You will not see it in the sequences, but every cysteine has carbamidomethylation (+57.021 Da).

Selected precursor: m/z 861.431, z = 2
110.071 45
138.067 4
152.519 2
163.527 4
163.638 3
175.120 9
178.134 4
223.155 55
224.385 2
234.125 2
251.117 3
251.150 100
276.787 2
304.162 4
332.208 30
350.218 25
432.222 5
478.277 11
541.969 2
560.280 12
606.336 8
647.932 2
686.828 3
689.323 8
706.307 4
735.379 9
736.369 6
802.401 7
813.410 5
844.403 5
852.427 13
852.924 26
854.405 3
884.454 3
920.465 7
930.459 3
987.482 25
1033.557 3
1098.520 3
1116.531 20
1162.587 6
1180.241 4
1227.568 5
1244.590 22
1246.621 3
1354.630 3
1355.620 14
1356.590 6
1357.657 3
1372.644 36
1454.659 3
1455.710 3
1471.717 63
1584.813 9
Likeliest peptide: HLVQQEGQLEQQER (prob. 99%)
PTMs: none
Elemental formula: C71H116N24O26
Theoretical neutral mass: 1720.8493 Da
Share of listed intensity explained: 89%
Cleavages seen: 13 of 13
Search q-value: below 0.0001
From protein: Involucrin (IVL, P07476)
Species: Homo sapiens
Ion assignments: 110.07 (immonium H), 175.12 (y1), 223.16 (a2), 251.15 (b2), 304.16 (y2), 332.21 (b3-H2O), 350.22 (b3), 432.22 (y3), 478.28 (b4), 560.28 (y4), 606.34 (b5), 686.83 (y11²⁺), 689.32 (y5), 735.38 (b6), 736.37 (y12²⁺), 802.40 (y6), 852.43 (parent-H2O²⁺), 852.92 (parent-NH3²⁺), 920.47 (b8), 930.46 (y7), 987.48 (y8), 1033.56 (b9), 1098.52 (y9-H2O), 1116.53 (y9), 1162.59 (b10), 1227.57 (y10-NH3), 1244.59 (y10), 1354.63 (y11-H2O), 1355.62 (y11-NH3), 1372.64 (y11), 1471.72 (y12), 1584.81 (y13)

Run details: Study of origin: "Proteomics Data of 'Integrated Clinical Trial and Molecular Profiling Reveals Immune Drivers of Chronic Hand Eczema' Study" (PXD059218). The sample was obtained from Homo sapiens. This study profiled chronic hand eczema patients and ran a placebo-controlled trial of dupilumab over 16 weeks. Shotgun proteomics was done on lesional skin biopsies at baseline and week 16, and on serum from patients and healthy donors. Conditions of this sample: material: skin. Proteins were proteolysed with trypsin. Instrument: Orbitrap Exploris 480 (fragmentation by HCD).